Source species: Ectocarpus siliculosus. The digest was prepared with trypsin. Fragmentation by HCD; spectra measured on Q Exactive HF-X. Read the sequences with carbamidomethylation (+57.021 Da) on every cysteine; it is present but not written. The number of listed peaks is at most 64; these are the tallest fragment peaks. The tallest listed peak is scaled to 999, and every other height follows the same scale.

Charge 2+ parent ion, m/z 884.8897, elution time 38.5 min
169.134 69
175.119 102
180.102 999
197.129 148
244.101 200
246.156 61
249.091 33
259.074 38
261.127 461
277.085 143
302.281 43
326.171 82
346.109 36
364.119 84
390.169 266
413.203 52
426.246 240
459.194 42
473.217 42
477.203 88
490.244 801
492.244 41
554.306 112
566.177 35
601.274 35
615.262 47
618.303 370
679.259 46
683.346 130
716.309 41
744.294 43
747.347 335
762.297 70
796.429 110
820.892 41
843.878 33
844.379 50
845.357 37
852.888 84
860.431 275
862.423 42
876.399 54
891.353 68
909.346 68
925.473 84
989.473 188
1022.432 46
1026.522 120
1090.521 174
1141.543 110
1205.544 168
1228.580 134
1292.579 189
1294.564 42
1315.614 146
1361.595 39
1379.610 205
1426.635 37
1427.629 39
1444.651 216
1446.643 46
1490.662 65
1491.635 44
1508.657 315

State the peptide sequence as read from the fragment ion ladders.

Since the precursor at m/z 884.8897 has charge 2+, its neutral mass is 1767.765 Da.

We read the y series from the C-terminus, starting from water plus a proton (19.018):
y1 175.119: +156.101 = R
y2 246.156: +71.037 = A
y4 490.244: +244.088 = maybe D + E, or M(+15.99) + P; order not shown
y5 618.303: +128.059 = Q
y6 747.347: +129.044 = E
y7 860.431: +113.084 = L/I
y8 989.473: +129.042 = E
y9 1090.521: +101.048 = T
y10 1205.544: +115.023 = D
y11 1292.579: +87.035 = S
y12 1379.610: +87.031 = S
y13 1508.657: +129.047 = E
What is left from the last y ion to MH+: 260.12 = maybe L/I + M(+15.99), or P + Y; order not shown

b series (read from the N-terminus; start 1.007, a proton):
b2 261.127: +260.120 = maybe L/I + M(+15.99), or P + Y; order not shown
b3 390.169: +129.042 = E
b4 477.203: +87.034 = S
b6 679.259: +202.056 = maybe D + S; order not shown
b8 909.346: +230.087 = maybe E + T; order not shown
b9 1022.432: +113.086 = L/I

That gives <260.120>ESSDTELEQ<244.088>AR; these steps do not settle the rest. Leu and Ile weigh the same, so both are written L.

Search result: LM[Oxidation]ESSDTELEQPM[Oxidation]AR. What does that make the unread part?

Gap 260.120 -> LM[Oxidation] (260.119)
Gap 244.088 -> PM[Oxidation] (244.088)
Total: 1767.766 Da calculated, 1767.765 Da from the precursor.

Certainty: confident, 99%
Annotated peaks: 490.244 is y4; 261.127 is b2; 618.303 is y5; 747.347 is y6; 1508.657 is y13; 860.431 is y7; 390.169 is b3; 426.246 is y4-CH4SO; 1444.651 is y13-CH4SO; 1379.610 is y12; 1292.579 is y11; 989.473 is y8; 1090.521 is y9; 1205.544 is y10; 197.129 is b2-CH4SO; 1315.614 is y12-CH4SO; 277.085 is int M[Oxidation]E; 1228.580 is y11-CH4SO; 683.346 is y6-CH4SO; 1026.522 is y9-CH4SO; 554.306 is y5-CH4SO; 796.429 is y7-CH4SO; 1141.543 is y10-CH4SO; 175.119 is y1; 477.203 is b4; 364.119 is int M[Oxidation]ES; 852.888 is precursor-CH4SO^2; 925.473 is y8-CH4SO; 326.171 is b3-CH4SO; 762.297 is b7-H2O; 909.346 is b8; 246.156 is y2; 413.203 is b4-CH4SO; 615.262 is b6-CH4SO; 679.259 is b6; 1022.432 is b9; 1491.635 is y13-NH3; 473.217 is y4-NH3; 459.194 is b4-H2O; 716.309 is b7-CH4SO; 1361.595 is y12-H2O; 259.074 is int M[Oxidation]E-H2O; 845.357 is b8-CH4SO; 346.109 is int M[Oxidation]ES-H2O; 601.274 is y5-NH3; 249.091 is int M[Oxidation]E-CO